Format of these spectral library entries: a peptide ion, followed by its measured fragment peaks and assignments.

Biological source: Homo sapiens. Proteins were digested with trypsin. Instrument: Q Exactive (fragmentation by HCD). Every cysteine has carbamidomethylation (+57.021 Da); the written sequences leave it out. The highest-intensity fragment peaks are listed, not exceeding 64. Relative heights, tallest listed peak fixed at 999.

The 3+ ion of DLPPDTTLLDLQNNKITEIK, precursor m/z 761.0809
(1428.812, 145) (y12)
(1339.689, 82)
(1322.668, 83)
(1316.744, 153)
(1315.724, 204) (y11)
(1200.692, 170) (y10)
(1094.574, 133)
(1087.614, 112) (y9)
(1070.582, 108) (y9-NH3)
(1027.066, 111) (y18++)
(979.041, 185) (y17++ iso1)
(978.534, 136) (y17++)
(966.516, 117) (b9)
(959.553, 289) (y8)
(942.517, 100)
(941.518, 73)
(897.472, 79)
(873.001, 79)
(853.431, 999) (b8)
(845.511, 95) (y7)
(835.416, 63) (b8-H2O)
(824.447, 68)
(809.422, 82)
(782.426, 77)
(773.413, 64)
(771.449, 64) (y13++)
(756.381, 116)
(738.404, 215)
(731.468, 86) (y6)
(710.413, 103)
(700.367, 62)
(685.050, 107)
(641.347, 90) (int(PDTTLL))
(625.320, 311) (int(PPDTTL))
(607.309, 114)
(603.369, 224) (y5)
(600.852, 129) (y10++)
(597.325, 99)
(581.300, 97)
(528.266, 120) (int(PDTTL))
(512.236, 122) (int(PPDTT))
(510.256, 120)
(500.272, 109)
(494.226, 78)
(490.288, 275) (y4)
(468.218, 60)
(415.181, 81) (int(PDTT))
(411.190, 105) (int(PPDT))
(397.172, 120)
(371.228, 61) (y3-H2O)
(344.182, 82) (int(ITE))
(326.172, 62) (b3)
(314.135, 151) (int(PDT))
(310.140, 165) (int(PPD))
(296.125, 66) (int(PDT-H2O))
(260.197, 446) (y2)
(231.098, 61) (int(TE))
(229.118, 199) (b2)
(213.087, 155) (int(PD))
(210.026, 193)
(201.124, 711) (a2)
(185.093, 63) (int(PD-CO))
(183.113, 71)
(178.054, 116)
Certainty: 99%

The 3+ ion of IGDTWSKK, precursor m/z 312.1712
(967.821, 14)
(649.371, 13) (y5)
(548.320, 100) (y4)
(493.768, 14)
(486.249, 14)
(474.236, 21)
(444.256, 15)
(414.175, 16)
(362.240, 109) (y3)
(361.223, 18)
(345.228, 17)
(325.186, 39) (y5++)
(283.030, 18)
(275.209, 62) (y2)
(260.140, 54)
(257.248, 15)
(239.095, 120)
(234.145, 15)
(225.043, 119)
(222.085, 17)
(221.085, 42)
(216.135, 87) (int(SK))
(199.109, 15)
(189.087, 20)
(180.102, 19)
(175.120, 60)
(173.056, 70) (int(GD))
(159.092, 151) (imm W)
(149.023, 13)
(147.113, 102) (y1)
(145.061, 61) (int(GD-CO))
(144.066, 15)
(142.026, 44)
(139.087, 17)
(132.081, 19)
(130.087, 83) (y1-NH3)
(130.065, 53)
(129.112, 14)
(129.103, 279) (y1-H2O)
(129.066, 11)
(127.051, 168)
(125.133, 11)
(124.015, 298)
(120.081, 64)
(111.118, 20)
(107.551, 12)
(102.056, 12)
(101.072, 19)
(97.102, 19)
(91.054, 76)
(86.097, 999) (imm L/I)
(85.102, 23)
(84.082, 168) (imm K-NH3)
(84.045, 23)
(83.086, 17)
(74.061, 170) (y1++)
(73.048, 16)
(72.082, 48)
(71.086, 44)
(70.066, 40)
(70.030, 16)
(69.071, 135)
(68.996, 20)
Certainty: 99%